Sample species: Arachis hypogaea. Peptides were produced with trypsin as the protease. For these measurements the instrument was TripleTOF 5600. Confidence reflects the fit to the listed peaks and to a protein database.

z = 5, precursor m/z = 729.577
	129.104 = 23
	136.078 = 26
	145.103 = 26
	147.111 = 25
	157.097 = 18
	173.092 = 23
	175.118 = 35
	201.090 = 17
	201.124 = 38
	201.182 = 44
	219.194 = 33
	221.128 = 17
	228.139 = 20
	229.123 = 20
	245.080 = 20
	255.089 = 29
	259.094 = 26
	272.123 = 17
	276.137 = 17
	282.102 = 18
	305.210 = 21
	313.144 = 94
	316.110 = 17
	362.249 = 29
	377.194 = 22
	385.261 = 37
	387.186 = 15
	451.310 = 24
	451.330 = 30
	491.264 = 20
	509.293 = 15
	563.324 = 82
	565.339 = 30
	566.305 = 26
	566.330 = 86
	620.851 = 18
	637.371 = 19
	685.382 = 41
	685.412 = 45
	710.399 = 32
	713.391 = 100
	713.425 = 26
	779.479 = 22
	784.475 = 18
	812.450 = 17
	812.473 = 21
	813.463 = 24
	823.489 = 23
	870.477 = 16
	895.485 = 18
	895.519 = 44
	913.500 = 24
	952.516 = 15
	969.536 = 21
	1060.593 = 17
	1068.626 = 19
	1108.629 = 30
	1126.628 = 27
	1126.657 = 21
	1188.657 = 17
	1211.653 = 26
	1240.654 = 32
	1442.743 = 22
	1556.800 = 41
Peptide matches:
1. [iTRAQ8plex]-GFGFVTFQTAEDVEAALNAMN[Deamidated]GVEIEGRPLR, 80%
2. [iTRAQ8plex]-GFGFVTFQTAEDVEAALNAMNGVEIEGRPLR at M+1, 10%
Precursor neutral mass: 3642.849 Da
Ions assigned (best match):
175.118: y1
385.261: y3
969.536: y8
1068.626: y9
563.324: y10^2
1240.654: y11
1442.743: y13
1556.800: y14
509.293: b2
566.330: b3
713.391: b4
812.450: b5
913.500: b6
1060.593: b7
1188.657: b8
710.399: y6-NH3
823.489: y7-NH3
952.516: y8-NH3
1108.629: y10-NH3
895.485: b6-H2O
272.123: int. EAA
305.210: whole tag